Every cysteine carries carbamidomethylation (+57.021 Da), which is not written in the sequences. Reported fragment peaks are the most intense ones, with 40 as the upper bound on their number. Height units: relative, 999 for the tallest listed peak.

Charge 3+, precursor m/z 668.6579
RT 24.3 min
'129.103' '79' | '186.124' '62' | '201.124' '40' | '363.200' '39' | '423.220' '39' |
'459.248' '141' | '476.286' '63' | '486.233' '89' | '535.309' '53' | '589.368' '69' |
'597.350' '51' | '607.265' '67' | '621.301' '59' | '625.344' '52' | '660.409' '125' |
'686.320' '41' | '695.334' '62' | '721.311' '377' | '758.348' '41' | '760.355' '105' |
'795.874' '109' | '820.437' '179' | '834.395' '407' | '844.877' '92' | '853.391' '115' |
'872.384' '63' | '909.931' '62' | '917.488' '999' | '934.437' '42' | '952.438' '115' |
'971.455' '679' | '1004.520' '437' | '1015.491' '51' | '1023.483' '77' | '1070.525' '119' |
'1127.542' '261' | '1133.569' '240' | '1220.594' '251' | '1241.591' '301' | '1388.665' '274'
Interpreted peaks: 607.265 (y5+) | 721.311 (y6+) | 834.395 (y7+) | 971.455 (y8+) | 486.233 (y8++) | 1070.525 (y9+) | 1127.542 (y10+) | 1241.591 (y11+) | 621.301 (y11++) | 1388.665 (y12+) | 760.355 (y13++) | 795.874 (y14++) | 853.391 (y15++) | 909.931 (y16++) | 186.124 (b2+) | 934.437 (b9+) | 686.320 (y12-NH3++) | 844.877 (y15-NH3++) | 1015.491 (b10-H2O+)
Sequences that fit: {"GKIDAMFNGVHINSTEDR": "99%"}
Modified residues: none; Explained intensity: 51%; Neutral mass: 2002.952 Da
Probably mixed in: LSESPCALITSR (2+), giving 201.124 (b2+) | 363.200 (y3+) | 476.286 (y4+) | 589.368 (y5+) | 660.409 (y6+) | 820.437 (y7+) | 917.488 (y8+) | 1004.520 (y9+) | 1133.569 (y10+) | 1220.594 (y11+)

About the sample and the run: Species sampled: Polytomella sp. SAG 198.80. The digestion used trypsin. The instrument used was Q Exactive HF.